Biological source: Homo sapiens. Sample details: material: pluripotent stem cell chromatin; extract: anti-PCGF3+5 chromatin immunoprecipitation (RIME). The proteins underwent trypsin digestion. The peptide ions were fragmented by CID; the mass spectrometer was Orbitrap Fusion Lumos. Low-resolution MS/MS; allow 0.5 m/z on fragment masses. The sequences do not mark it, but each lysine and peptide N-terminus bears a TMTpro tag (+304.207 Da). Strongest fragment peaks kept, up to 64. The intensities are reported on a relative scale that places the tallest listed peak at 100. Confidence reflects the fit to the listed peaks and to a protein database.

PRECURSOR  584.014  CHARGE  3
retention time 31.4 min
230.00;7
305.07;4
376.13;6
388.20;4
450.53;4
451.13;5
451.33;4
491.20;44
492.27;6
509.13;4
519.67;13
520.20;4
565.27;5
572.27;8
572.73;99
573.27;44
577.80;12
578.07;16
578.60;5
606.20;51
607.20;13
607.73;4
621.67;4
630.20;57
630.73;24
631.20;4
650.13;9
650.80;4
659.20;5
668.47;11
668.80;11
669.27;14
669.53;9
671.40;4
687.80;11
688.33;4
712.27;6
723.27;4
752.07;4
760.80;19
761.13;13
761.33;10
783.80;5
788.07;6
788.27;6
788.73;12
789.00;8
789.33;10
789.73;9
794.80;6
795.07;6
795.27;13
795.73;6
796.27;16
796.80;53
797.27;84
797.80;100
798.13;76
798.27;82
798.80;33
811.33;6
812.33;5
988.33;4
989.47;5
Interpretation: ADN[Deamidated]KFNK
Estimated confidence: 99%
Lower-ranked matches: nothing close
Mods: deamidation on N3
Elemental formula: C60[13C]21H131N13[15N]6O22
Calculated mass: 1749.0243 Da
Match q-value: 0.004
Protein match: Immunoglobulin G-binding protein A (spa, P38507)
Species: Staphylococcus aureus
Measured neutral mass: 1749.020 Da
Order not fixed by the main ion series: none
Annotated peaks:
230.00;7 = ?
305.07;4 = ?
376.13;6 = b1
388.20;4 = ?
450.53;4 = ?
451.13;5 = ?
451.33;4 = y1
491.20;44 = b2
492.27;6 = b2+i
509.13;4 = ?
519.67;13 = b4(2+)
520.20;4 = ?
565.27;5 = y2
572.27;8 = ?
572.73;99 = y4(2+)
573.27;44 = ?
577.80;12 = ?
578.07;16 = p-H2O(3+)
578.60;5 = ?
606.20;51 = b3
607.20;13 = b3+i
607.73;4 = ?
621.67;4 = ?
630.20;57 = y5(2+)
630.73;24 = ?
631.20;4 = ?
650.13;9 = ?
650.80;4 = ?
659.20;5 = ?
668.47;11 = ?
668.80;11 = ?
669.27;14 = ?
669.53;9 = ?
671.40;4 = ?
687.80;11 = y6(2+)
688.33;4 = ?
712.27;6 = ?
723.27;4 = ?
752.07;4 = ?
760.80;19 = ?
761.13;13 = ?
761.33;10 = ?
783.80;5 = ?
788.07;6 = ?
788.27;6 = ?
788.73;12 = ?
789.00;8 = ?
789.33;10 = ?
789.73;9 = ?
794.80;6 = ?
795.07;6 = ?
795.27;13 = ?
795.73;6 = ?
796.27;16 = ?
796.80;53 = ?
797.27;84 = ?
797.80;100 = ?
798.13;76 = ?
798.27;82 = ?
798.80;33 = ?
811.33;6 = ?
812.33;5 = ?
988.33;4 = ?
989.47;5 = ?